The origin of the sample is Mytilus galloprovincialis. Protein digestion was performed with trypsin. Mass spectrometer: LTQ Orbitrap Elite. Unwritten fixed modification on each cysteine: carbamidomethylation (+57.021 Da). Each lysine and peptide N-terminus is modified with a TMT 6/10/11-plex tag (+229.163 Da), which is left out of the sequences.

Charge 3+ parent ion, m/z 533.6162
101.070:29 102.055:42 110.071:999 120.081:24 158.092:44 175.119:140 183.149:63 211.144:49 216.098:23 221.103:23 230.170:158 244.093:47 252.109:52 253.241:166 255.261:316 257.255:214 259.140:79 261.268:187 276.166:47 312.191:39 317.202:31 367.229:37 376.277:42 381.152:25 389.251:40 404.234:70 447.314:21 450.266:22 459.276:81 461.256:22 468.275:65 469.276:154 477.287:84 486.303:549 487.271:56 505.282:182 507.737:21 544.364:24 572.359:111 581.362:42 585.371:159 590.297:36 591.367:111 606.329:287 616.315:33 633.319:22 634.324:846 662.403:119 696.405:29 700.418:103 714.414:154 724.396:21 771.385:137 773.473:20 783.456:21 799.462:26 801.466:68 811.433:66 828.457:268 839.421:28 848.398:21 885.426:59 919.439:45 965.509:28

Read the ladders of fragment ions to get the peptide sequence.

The precursor is at m/z 533.6162, its charge is 3+, and its neutral mass is 1597.827 Da.

Beginning at water plus a proton (19.018), read the y ions from the C-terminus:
y1 175.119: +156.101 = R
y2 276.166: +101.047 = T
y3 389.251: +113.085 = L/I
y4 486.303: +97.052 = P
y5 585.371: +99.068 = V
y6 714.414: +129.043 = E
y7 828.457: +114.043 = N
y8 965.509: +137.052 = H
Whole peptide (MH+) minus the last y ion: 633.33 = a gap, not read here

b ions, from the N-terminus, starting at a proton (1.007):
b1 317.202: +316.195 = S with the terminal +229.16
b2 404.234: +87.032 = S
b3 505.282: +101.048 = T
b4 634.324: +129.042 = E
b5 771.385: +137.061 = H
b6 885.426: +114.041 = N

The peptide SSTEHNEVPLTR is the match, with a theoretical mass of 1597.826 Da. The mass differences alone cannot distinguish L from I.

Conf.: confident
Peak labels:
ion	m/z
y1 +R	175.12
y2 +T	276.17
y3 +L	389.25
y4 +P	486.30
y5 +V	585.37
y6 +E	714.41
y7 +N	828.46
y8 +H	965.51
b1 +S	317.20
b2 +S	404.23
b3 +T	505.28
b4 +E	634.32
b5 +H	771.39
b6 +N	885.43
b7^2 +E	507.74
y1-NH3	158.09
y2-NH3	259.14
y4-NH3	469.28
y6-H2O	696.41
y7-NH3	811.43
b3-H2O	487.27
b4-H2O	616.32
a3	477.29
a4	606.33
int(PL-CO)	183.15
int(PL)	211.14
int(NE-CO)	216.10
int(NE)	244.09
int(HN)	252.11
int(PLT)	312.19
int(EHN)	381.15
immonium E	102.06
immonium H	110.07
tag ion	230.17
Likely co-fragmented peptide: GTALQTHAGSAK, 3+, precursor 533.98. Ions: y1 376.28, y2 447.31, b3 459.28, b4 572.36, y4 591.37, y5 662.40, b5 700.42, y6 799.46, b6 801.47